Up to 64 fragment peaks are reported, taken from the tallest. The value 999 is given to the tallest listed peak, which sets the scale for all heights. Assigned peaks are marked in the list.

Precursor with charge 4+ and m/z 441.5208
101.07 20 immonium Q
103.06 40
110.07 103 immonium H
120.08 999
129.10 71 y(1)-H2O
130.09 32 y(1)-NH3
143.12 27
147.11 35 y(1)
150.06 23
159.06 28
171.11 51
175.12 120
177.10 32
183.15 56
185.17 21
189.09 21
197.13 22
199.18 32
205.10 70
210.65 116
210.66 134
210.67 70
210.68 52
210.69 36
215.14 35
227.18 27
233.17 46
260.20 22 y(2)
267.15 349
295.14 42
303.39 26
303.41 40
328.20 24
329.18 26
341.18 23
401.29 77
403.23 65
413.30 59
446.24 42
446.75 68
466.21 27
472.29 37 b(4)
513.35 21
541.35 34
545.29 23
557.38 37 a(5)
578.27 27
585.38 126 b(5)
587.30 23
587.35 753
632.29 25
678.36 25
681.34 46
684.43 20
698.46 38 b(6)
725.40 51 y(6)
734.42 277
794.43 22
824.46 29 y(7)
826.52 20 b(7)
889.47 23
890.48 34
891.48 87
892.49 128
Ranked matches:
* IRTTLLQIVDNHVIK - 0.90
Modified residues: none
Monoisotopic mass: 1762.0465 Da
Precursor mass error: +4.3 ppm
Matched intensity: 12%
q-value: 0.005
From protein: Large ribosomal subunit protein uL3m (mRpL3, Q9VXQ0)
Residues: 120-134
Taxon: Drosophila melanogaster

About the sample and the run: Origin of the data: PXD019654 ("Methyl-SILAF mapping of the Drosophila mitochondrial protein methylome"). The sample derives from Drosophila melanogaster. The study maps mitochondrial protein methylation in Drosophila larvae using stable isotope labelling of amino acids in flies (methyl-SILAF) on holidic food. These runs appear to test whether folate species contribute methyl groups to proteins: larvae were fed heavy-labelled serine and total lysates were compared with a background run. Digestion: trypsin. Tandem mass spectra were obtained by HCD.